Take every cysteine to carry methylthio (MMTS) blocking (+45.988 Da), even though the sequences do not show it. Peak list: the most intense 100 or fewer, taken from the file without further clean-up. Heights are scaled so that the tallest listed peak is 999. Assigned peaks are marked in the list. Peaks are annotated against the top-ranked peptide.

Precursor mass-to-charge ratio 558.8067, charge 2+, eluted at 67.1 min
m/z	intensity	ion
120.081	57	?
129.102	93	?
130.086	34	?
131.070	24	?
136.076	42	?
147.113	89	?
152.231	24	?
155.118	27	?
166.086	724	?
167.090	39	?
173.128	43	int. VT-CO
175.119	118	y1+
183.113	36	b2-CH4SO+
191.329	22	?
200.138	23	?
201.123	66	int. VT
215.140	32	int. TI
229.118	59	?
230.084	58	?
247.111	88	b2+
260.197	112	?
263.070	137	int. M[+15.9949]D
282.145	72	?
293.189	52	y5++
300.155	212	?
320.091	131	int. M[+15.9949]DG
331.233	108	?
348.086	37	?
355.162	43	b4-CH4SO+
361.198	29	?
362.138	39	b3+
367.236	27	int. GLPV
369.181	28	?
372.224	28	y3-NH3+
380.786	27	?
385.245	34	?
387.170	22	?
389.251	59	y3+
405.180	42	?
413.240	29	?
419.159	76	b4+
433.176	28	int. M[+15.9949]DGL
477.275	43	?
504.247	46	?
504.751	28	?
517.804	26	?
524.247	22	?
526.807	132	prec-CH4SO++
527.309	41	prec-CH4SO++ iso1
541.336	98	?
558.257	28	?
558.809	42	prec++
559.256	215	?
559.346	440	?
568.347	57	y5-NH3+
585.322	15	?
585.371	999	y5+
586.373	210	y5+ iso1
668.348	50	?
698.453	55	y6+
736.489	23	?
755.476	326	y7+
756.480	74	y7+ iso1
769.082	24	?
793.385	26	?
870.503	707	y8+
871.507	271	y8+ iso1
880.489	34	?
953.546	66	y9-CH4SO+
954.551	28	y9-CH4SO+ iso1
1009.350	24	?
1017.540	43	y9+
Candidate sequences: {"VM[+15.9949]DGLPVTIR": "99%"}
Calculated mass: 1115.6009 Da
Explained intensity: 56%
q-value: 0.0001
Observed mass: 1115.599 Da

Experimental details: Sampled organism(s): Marchantia polymorpha. Digestion enzyme: trypsin. Setup: Orbitrap Exploris 480, HCD.